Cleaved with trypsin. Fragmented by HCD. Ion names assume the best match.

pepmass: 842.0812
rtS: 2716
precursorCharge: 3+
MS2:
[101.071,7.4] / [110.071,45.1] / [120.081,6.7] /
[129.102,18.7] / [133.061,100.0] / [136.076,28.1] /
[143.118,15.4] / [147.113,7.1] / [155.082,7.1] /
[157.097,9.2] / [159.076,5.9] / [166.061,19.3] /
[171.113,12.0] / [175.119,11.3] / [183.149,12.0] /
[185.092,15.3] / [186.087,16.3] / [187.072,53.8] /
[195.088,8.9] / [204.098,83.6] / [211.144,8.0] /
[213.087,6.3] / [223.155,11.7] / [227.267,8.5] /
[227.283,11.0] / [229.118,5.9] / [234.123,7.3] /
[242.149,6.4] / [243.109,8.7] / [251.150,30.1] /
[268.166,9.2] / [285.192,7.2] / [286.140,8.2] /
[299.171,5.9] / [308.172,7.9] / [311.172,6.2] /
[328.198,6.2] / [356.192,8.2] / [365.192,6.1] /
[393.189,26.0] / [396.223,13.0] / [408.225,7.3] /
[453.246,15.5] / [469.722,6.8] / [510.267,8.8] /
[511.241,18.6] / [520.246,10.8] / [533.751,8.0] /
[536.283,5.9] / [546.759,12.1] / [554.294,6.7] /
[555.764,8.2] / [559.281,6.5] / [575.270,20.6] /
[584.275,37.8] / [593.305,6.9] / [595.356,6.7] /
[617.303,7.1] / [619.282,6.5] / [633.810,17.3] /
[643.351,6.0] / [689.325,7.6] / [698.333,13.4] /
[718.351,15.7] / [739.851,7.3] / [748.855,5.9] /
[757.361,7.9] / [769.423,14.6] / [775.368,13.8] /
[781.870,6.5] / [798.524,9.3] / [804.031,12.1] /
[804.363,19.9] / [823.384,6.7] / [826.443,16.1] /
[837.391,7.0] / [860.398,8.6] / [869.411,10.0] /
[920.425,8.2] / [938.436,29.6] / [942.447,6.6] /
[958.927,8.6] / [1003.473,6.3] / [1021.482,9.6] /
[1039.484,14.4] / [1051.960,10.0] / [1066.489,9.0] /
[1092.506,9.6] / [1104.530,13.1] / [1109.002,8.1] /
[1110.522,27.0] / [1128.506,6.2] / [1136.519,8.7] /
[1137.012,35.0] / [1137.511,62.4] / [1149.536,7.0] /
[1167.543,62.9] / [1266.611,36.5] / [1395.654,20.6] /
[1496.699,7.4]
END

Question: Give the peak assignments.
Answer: 133.061 is y1, 204.098 is y2, 559.281 is y6, 769.423 is y8, 826.443 is y9, 393.189 is b4, 619.282 is b6, 718.351 is b7, 775.368 is b8, 938.436 is b9, 469.722 is b9++, 1039.484 is b10, 520.246 is b10++, 1110.522 is b11, 555.764 is b11++, 1167.543 is b12, 584.275 is b12++, 1266.611 is b13, 633.810 is b13++, 1395.654 is b14, 698.333 is b14++, 1496.699 is b15, 748.855 is b15++, 1104.530 is b23++, 186.087 is y2-H2O, 187.072 is y2-NH3, 299.171 is y3-H2O, 356.192 is y4-H2O, 757.361 is b8-H2O, 920.425 is b9-H2O, 1021.482 is b10-H2O, 511.241 is b10-H2O++, 1092.506 is b11-H2O, 546.759 is b11-H2O++, 1149.536 is b12-H2O, 575.270 is b12-H2O++, 689.325 is b14-H2O++, 739.851 is b15-H2O++, 869.411 is b18-H2O++, 171.113 is a2, 365.192 is a4, 129.102 is internal VG-CO, 155.082 is internal PG, 157.097 is internal VG, 159.076 is internal TG, 183.149 is internal PL-CO, 195.088 is internal GH, 211.144 is internal PL, 229.118 is internal EV, 242.149 is internal GIA, 243.109 is internal GQG, 268.166 is internal GPL, 286.140 is internal EVG, 396.223 is internal PLGQ, 453.246 is internal PLGQG, 617.303 is internal PGHPEV, 101.071 is immonium Q, 110.071 is immonium H, 136.076 is immonium Y

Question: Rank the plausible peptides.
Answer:
- TPGHPEVGYTAGVETTTGPLGQGIAN [very strong]

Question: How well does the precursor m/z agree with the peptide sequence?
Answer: The deviation from the calculated m/z of 842.0820 is -0.9 ppm.